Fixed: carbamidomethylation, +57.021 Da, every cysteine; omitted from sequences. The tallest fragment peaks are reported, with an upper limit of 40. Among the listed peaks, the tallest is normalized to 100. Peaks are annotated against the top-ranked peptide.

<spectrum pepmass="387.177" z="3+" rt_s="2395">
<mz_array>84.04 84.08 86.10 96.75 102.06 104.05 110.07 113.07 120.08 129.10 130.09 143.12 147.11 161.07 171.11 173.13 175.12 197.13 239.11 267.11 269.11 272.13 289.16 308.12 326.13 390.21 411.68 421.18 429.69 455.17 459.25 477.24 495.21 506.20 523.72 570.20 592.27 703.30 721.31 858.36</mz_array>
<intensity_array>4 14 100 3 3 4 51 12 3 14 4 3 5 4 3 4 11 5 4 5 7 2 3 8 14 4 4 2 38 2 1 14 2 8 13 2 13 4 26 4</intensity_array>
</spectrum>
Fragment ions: 175.12 is y1 +R; 289.16 is y2 +N; 390.21 is y3 +T; 477.24 is y4 +S; 592.27 is y5 +D; 721.31 is y6 +E; 858.36 is y7 +H; 429.69 is y7^2+; 495.21 is y8^2+ +M; 523.72 is y9^2+ +G; 171.11 is b2 +LG; 272.13 is y2-17; 703.30 is y6-18; 143.12 is a2; 239.11 is internal-HE-28; 267.11 is internal-HE; 269.11 is internal-MH; 326.13 is internal-GMH; 455.17 is internal-GMHE; 84.04 is immonium E-18; 86.10 is immonium L/I; 102.06 is immonium E; 104.05 is immonium M; 110.07 is immonium H
Hits:
  LGMHEDSTNR (confidence 0.99)
Mods: none
Elemental formula: C45H74N16O18S
Monoisotopic mass: 1158.5088 Da
Backbone bonds with an ion: 9 of 9
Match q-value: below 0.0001
Measured neutral mass: 1158.509 Da
Order taken from the database: none

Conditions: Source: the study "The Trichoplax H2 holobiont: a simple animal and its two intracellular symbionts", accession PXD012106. Sample source (organism): Trichoplax sp. H2. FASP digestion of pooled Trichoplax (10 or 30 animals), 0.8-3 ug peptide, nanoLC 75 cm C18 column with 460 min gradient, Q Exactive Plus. The sample: material: whole animals. Protease used: trypsin. The experiment used HCD for fragmentation.